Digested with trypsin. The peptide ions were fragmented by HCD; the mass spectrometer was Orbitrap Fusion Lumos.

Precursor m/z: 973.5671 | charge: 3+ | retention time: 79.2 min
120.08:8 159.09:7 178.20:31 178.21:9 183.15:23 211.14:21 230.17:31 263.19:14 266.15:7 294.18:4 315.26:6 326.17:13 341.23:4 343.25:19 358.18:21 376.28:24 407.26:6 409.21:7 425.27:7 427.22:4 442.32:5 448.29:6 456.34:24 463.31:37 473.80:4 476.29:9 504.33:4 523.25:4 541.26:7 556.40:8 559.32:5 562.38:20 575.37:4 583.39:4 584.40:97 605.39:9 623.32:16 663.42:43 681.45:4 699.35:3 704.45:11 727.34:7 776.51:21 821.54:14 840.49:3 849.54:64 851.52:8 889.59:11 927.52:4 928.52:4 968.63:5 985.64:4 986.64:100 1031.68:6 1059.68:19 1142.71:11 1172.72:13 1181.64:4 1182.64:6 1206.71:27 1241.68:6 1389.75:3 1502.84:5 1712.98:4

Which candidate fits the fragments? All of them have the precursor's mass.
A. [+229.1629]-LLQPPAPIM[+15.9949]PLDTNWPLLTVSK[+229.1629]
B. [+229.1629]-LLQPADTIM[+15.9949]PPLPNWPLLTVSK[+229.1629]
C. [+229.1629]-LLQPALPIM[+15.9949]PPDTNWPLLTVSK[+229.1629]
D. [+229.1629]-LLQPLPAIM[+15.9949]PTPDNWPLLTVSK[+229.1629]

[+229.1629]-LLQPPAPIM[+15.9949]PLDTNWPLLTVSK[+229.1629], choice A. Per candidate, the matched b and y ions number 17 for A, 12 for B, 13 for C and 12 for D.

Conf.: 99%
Annotated peaks: imm W (159.09), internal PI-CO (183.15), internal PI (211.14), tag ion (230.17), internal PPA (266.15), a1 (315.26), internal PLD (326.17), b1 (343.25), internal PIM[+15.9949] (358.18), y1 (376.28), internal PLLT (425.27), internal PLDT (427.22), b2 (456.34), y2 (463.31), internal PPAPI (476.29), internal PLDTN (541.26), a3 (556.40), y3 (562.38), b3 (584.40), internal PPAPIM[+15.9949] (623.32), y4 (663.42), b4 (681.45), internal PLDTNW (727.34), y5 (776.51), a6 (821.54), b6 (849.54), y6 (889.59), y7-H2O (968.63), y7 (986.64), a8 (1031.68), b8 (1059.68), b9-CH4SO (1142.71), y8 (1172.72), b9 (1206.71), y11 (1502.84), y13 (1712.98)
Probably co-isolated: [+229.1629]-LVYVFSQDFTVFGGSLSGAHAQK[+229.1629] (3+), giving b2 (442.32), y2 (504.33), y3 (575.37), b3 (605.39), b4 (704.45), y6 (840.49), b5 (851.52), y7 (927.52), b8 (1181.64), y11 (1241.68)